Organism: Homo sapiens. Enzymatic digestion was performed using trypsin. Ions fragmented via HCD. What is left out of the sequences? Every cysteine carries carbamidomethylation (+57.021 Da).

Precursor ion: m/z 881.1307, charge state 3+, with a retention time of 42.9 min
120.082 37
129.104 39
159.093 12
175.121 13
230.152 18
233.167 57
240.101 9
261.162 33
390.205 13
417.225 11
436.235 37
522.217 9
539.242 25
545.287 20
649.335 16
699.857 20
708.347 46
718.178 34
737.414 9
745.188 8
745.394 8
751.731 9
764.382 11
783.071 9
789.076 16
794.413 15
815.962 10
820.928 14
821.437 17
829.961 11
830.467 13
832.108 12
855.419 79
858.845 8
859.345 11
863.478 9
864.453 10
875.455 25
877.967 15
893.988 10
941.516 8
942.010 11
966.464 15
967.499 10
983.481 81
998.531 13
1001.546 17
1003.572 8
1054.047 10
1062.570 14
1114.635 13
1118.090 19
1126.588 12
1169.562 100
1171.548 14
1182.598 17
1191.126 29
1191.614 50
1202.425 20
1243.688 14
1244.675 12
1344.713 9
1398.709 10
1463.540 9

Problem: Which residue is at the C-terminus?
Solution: R, that is, arginine.

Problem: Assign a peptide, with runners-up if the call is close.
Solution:
1) FLEQQNKLLETKWQFYQNQR: 0.99

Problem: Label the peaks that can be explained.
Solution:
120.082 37 F immonium
129.104 39 ?
159.093 12 W immonium
175.121 13 y1
230.152 18 int(TK)
233.167 57 a2
240.101 9 ?
261.162 33 b2
390.205 13 b3
417.225 11 y3
436.235 37 ?
522.217 9 ?
539.242 25 ?
545.287 20 y4
649.335 16 y9 2+
699.857 20 y10 2+
708.347 46 y5
718.178 34 ?
737.414 9 ?
745.188 8 ?
745.394 8 ?
751.731 9 ?
764.382 11 y11 2+
783.071 9 ?
789.076 16 ?
794.413 15 y18 3+
815.962 10 ?
820.928 14 y12 2+
821.437 17 b13-NH3 2+
829.961 11 b13 2+
830.467 13 b13 2+ isotope
832.108 12 y19 3+
855.419 79 y6
858.845 8 ?
859.345 11 ?
863.478 9 ?
864.453 10 ?
875.455 25 precursor-NH3 3+
877.967 15 ?
893.988 10 b14 2+
941.516 8 y14 2+
942.010 11 y14 2+ isotope
966.464 15 y7-NH3
967.499 10 ?
983.481 81 y7
998.531 13 y15 2+
1001.546 17 b8
1003.572 8 ?
1054.047 10 y16-NH3 2+
1062.570 14 y16 2+
1114.635 13 b9
1118.090 19 y17-NH3 2+
1126.588 12 y17 2+
1169.562 100 y8
1171.548 14 ?
1182.598 17 y18-NH3 2+
1191.126 29 y18 2+
1191.614 50 ?
1202.425 20 ?
1243.688 14 b10
1244.675 12 ?
1344.713 9 b11
1398.709 10 y10
1463.540 9 ?